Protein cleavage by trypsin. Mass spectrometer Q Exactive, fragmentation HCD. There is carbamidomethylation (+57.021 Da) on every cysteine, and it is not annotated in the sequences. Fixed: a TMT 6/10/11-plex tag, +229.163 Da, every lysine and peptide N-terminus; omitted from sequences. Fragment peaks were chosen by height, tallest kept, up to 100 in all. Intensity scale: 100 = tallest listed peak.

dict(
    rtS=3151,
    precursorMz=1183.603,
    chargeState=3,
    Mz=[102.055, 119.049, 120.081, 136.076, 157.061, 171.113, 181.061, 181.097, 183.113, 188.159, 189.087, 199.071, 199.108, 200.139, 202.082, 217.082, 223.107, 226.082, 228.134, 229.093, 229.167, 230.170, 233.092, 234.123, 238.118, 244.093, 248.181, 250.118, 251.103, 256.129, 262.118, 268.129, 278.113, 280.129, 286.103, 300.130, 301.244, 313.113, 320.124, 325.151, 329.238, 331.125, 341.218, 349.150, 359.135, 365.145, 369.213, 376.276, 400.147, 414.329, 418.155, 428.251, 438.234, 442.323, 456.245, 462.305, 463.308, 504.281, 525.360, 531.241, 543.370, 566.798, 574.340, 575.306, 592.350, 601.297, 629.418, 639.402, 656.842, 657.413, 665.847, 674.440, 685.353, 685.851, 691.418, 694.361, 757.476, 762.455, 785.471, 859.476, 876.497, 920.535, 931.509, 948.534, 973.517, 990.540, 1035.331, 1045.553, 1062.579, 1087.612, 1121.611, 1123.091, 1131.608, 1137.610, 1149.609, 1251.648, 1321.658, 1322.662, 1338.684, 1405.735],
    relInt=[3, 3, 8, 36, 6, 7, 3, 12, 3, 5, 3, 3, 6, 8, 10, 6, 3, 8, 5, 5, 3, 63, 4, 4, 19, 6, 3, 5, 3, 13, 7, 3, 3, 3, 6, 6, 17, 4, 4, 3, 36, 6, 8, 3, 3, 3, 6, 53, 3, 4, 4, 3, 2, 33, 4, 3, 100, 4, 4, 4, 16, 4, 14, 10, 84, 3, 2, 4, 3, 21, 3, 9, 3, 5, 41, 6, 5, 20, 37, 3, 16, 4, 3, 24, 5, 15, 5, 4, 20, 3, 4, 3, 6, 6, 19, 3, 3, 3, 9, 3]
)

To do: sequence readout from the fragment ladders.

Neutral mass 3547.787 Da (precursor m/z 1183.603, 3+).

Stepping through the y ions from the C-terminus, beginning from water plus a proton (19.018):
y1 376.276: +357.258 = K(+229.16)
y2 463.308: +87.032 = S
y3 592.350: +129.042 = E
y4 691.418: +99.068 = V
y5 762.455: +71.037 = A
y6 876.497: +114.042 = N
y7 990.540: +114.043 = N
y8 1137.610: +147.070 = F
y9 1251.648: +114.038 = N
y10 1338.684: +87.036 = S
Subtract the last y ion from the whole peptide (MH+): 2210.11 = an unresolved gap

The b ions, taken from the N-terminus, build up from a proton (1.007):
b1 329.238: +328.231 = V with the terminal +229.16
b2 442.323: +113.085 = L/I
b3 543.370: +101.047 = T
b4 657.413: +114.043 = N
b5 785.471: +128.058 = Q
b6 948.534: +163.063 = Y
b7 1062.579: +114.045 = N
b8 1149.609: +87.030 = S

b 1149.609 plus y 1338.684 differs from the neutral mass plus two protons by 1061.51 = an unresolved gap

Putting the steps together: VLTNQYNS<1061.51>SNFNNAVESK. This is not a full sequence. Any L could be I.

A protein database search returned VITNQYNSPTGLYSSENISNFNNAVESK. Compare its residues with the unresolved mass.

PTGLYSSENI accounts for the 1061.51 gap (calc. 1061.503).
Whole peptide: calculated 3547.784 Da, measured 3547.787.

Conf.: 99%
Interpreted peaks: 376.276 [y1+], 463.308 [y2+], 592.350 [y3+], 691.418 [y4+], 762.455 [y5+], 876.497 [y6+], 990.540 [y7+], 1137.610 [y8+], 1251.648 [y9+], 1338.684 [y10+], 329.238 [b1+], 442.323 [b2+], 543.370 [b3+], 657.413 [b4+], 785.471 [b5+], 948.534 [b6+], 1062.579 [b7+], 1149.609 [b8+], 574.340 [y3-H2O+], 859.476 [y6-NH3+], 973.517 [y7-NH3+], 1321.658 [y10-NH3+], 525.360 [b3-H2O+], 639.402 [b4-H2O+], 931.509 [b6-NH3+], 1045.553 [b7-NH3+], 1131.608 [b8-H2O+], 301.244 [a1+], 414.329 [a2+], 629.418 [a4+], 757.476 [a5+], 920.535 [a6+], 1121.611 [a8+], 171.113 [int. GL], 181.097 [int. PT-H2O], 189.087 [int. SE-CO], 199.071 [int. SE-H2O], 199.108 [int. PT], 200.139 [int. NI-CO], 202.082 [int. NS], 217.082 [int. SE], 223.107 [int. YS-CO], 226.082 [int. EN-H2O], 228.134 [int. NI], 229.093 [int. NN], 233.092 [int. YS-H2O], 234.123 [int. NF-CO], 238.118 [int. PTG-H2O], 244.093 [int. EN], 250.118 [int. YN-CO], 251.103 [int. YS], 256.129 [int. PTG], 262.118 [int. NF], 278.113 [int. YN], 300.130 [int. NNA], 313.113 [int. SEN-H2O], 331.125 [int. SEN], 349.150 [int. SNF], 365.145 [int. YNS], 369.213 [int. PTGL], 418.155 [int. SSEN], 102.055 [imm(E)], 120.081 [imm(F)], 136.076 [imm(Y)], 230.170 [tag ion], 1322.662 [y10-NH3+ isotope]